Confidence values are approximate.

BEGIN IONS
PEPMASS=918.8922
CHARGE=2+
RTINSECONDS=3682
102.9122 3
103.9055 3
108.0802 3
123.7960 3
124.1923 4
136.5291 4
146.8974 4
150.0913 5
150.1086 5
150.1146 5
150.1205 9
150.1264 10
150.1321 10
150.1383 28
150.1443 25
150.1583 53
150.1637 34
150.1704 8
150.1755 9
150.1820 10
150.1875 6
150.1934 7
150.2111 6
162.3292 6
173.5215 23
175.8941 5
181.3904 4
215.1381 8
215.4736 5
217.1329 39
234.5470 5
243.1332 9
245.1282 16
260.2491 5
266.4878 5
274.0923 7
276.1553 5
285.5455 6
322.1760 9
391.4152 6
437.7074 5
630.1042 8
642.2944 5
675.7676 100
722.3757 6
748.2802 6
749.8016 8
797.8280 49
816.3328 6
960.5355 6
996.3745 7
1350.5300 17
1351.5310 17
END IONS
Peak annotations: 276.1553 [y2], 996.3745 [y8], 1350.5300 [y11], 675.7676 [y11(2+)], 797.8280 [y13(2+)], 243.1332 [b2], 748.2802 [y6-NH3], 322.1760 [b3-H2O], 215.1381 [a2], 1351.5310 [y11+i]
Sequence: ELPFPEQAC[Carbamidomethyl]C[Carbamidomethyl]AEEEK - uncertain, 60% / other - uncertain, 40%
Precursor neutral mass: 1835.770 Da

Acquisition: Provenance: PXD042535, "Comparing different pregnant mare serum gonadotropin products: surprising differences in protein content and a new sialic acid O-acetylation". The sample was taken from Equus caballus. The study compares the protein composition and the site-specific N-glycosylation of four commercial pregnant mare serum gonadotropin (equine chorionic gonadotropin) products by proteomics. Each product is one run, analysed for protein identification and glycopeptides. Digest: trypsin. Spectra from Q Exactive.